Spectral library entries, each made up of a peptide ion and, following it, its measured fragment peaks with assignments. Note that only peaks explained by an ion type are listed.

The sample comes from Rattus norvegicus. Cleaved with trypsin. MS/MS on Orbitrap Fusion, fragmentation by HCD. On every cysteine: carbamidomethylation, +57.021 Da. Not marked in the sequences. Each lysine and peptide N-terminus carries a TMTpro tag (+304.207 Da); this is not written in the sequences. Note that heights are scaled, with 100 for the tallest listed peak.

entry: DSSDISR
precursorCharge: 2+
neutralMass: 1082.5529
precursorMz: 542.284
moz: [375.235, 664.326, 709.332, 175.119, 245.124, 420.241, 158.092, 262.151, 357.224, 822.416, 305.214, 533.278, 646.315, 201.123, 290.098, 358.208, 594.305, 272.088, 490.262, 507.273, 244.140, 157.108, 577.293, 403.182]
ab: [100.0, 78.3, 74.0, 65.4, 22.2, 17.0, 12.7, 11.8, 9.9, 8.8, 8.2, 7.5, 6.8, 6.2, 6.0, 5.4, 4.6, 4.3, 4.3, 3.6, 3.3, 3.0, 2.9, 2.8]
annotation: ["y3", "y6", "b4", "y1", "y2-NH3", "b1", "y1-NH3", "y2", "y3-H2O", "b5", "cleaved tag", "precursor-H2O 2+", "y6-H2O", "internal IS", "internal SSD", "y3-NH3", "b3", "internal SSD-H2O", "y4", "b2", "y2-H2O", "y1-H2O", "y5", "internal SSDI"]
Estimated confidence: 0.99

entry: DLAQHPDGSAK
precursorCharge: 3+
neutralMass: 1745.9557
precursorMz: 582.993
moz: [732.421, 604.362, 878.490, 451.320, 666.410, 533.326, 420.241, 781.437, 522.357, 704.426, 439.749, 869.480, 305.214, 213.087, 841.485, 185.092, 609.389, 270.108, 576.368, 499.273, 235.119, 435.244, 357.140, 541.284, 505.330, 508.278, 860.480, 430.743, 604.304, 428.177, 763.427]
ab: [100.0, 66.1, 47.3, 38.2, 35.5, 34.1, 29.8, 26.8, 20.0, 19.7, 14.8, 12.8, 12.0, 11.8, 10.5, 10.1, 10.1, 9.2, 7.6, 6.8, 6.4, 6.3, 5.9, 4.4, 4.1, 3.9, 3.2, 3.1, 2.8, 2.6, 2.6]
annotation: ["b4", "b3", "y6", "y1", "y4", "b2", "b1", "y5", "y2", "a4", "y6 2+", "b5", "cleaved tag", "internal PD", "a5", "internal PD-CO", "y3", "internal PDG", "a3", "y7-H2O 2+", "internal HP", "b5 2+", "internal PDGS", "b7 2+", "a2", "y7 2+", "y6-H2O", "y6-H2O 2+", "b9-H2O 2+", "internal PDGSA", "y5-H2O"]
Estimated confidence: 0.99